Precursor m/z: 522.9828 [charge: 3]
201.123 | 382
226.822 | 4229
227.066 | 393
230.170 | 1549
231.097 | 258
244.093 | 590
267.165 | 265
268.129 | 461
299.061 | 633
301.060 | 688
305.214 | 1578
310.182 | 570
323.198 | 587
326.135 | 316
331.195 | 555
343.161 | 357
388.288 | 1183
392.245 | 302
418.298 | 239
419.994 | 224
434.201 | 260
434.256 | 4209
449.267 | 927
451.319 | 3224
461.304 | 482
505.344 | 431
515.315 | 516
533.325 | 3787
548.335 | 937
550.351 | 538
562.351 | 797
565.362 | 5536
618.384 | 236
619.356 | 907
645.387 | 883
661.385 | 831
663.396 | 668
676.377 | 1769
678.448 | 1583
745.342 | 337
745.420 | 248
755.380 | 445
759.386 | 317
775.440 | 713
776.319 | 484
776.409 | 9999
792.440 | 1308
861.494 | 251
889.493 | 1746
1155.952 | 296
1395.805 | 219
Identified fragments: b4 at 776.41, y2 at 565.36, b1 at 434.26, b2 at 533.33, y1 at 451.32, b5 at 889.49, y3 at 678.45, tag ion at 305.21, y2-17 at 548.34, b3 at 661.39, internal QD at 244.09, b2-18 at 515.32, internal VQD at 343.16, b4-17 at 759.39, a5 at 861.49
Interpretation: (+304.21)-EVQDLLNK(+304.21)
Estimated probability: 99%
Alternative assignments: none found
Calculated monoisotopic mass: 1565.9274 Da | Intensity explained: 59% | Bonds covered: 7 of 7 | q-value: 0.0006 | Protein: histidine kinase (asgA, Q6MI65) | Position in protein: 280-287 | Species: Bdellovibrio bacteriovorus | Order not shown by the fragments: none
Likely interfering peptide: (+304.21)-SGLTEVGPTVFR [z=3] - b2 at 449.27, b3 at 562.35, y5 at 619.36, b4 at 663.40, y6 at 676.38, y7 at 775.44, b5 at 792.44

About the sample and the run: Taxon: Bdellovibrio bacteriovorus HD100. The sample: strain: HD100 and K-12 MG1655; material: cell pellet; genotype: wild type; medium: Ca/HEPES buffer. Protein digestion was performed with trypsin. The spectra were recorded on Orbitrap Fusion Lumos.